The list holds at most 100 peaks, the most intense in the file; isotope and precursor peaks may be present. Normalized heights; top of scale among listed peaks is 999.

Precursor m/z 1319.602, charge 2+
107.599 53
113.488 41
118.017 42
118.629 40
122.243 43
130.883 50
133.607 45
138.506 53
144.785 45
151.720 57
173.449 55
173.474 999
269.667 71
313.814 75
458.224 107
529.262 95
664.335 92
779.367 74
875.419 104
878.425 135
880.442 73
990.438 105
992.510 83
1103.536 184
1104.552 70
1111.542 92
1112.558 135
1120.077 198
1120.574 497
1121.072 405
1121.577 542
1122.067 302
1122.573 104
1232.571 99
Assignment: IESQLAEC[Carbamidomethyl]M[Oxidation]SQLELDDANTDALR
Chance of being right: 0.60
Precursor neutral mass: 2637.189 Da
Peak identities: y10 at 1103.536; b4 at 458.224; y9 at 990.438; y8 at 875.419; y11 at 1232.571; y12-H2O(2+) at 664.335

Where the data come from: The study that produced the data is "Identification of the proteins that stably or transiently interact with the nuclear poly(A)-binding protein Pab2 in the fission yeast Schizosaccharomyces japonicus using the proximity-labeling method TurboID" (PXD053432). The sample was sourced from Schizosaccharomyces japonicus. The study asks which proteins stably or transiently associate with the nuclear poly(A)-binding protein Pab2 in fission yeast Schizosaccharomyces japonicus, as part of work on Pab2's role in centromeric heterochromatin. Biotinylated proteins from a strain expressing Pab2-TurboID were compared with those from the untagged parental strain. Recorded for this sample: material: vegetative cells; genotype: parental strain (untagged); treatment: no bait (parental control); extract: streptavidin enrichment of biotinylated proteins. The peptides result from digestion with trypsin. MS/MS on Orbitrap Fusion, fragmentation by HCD.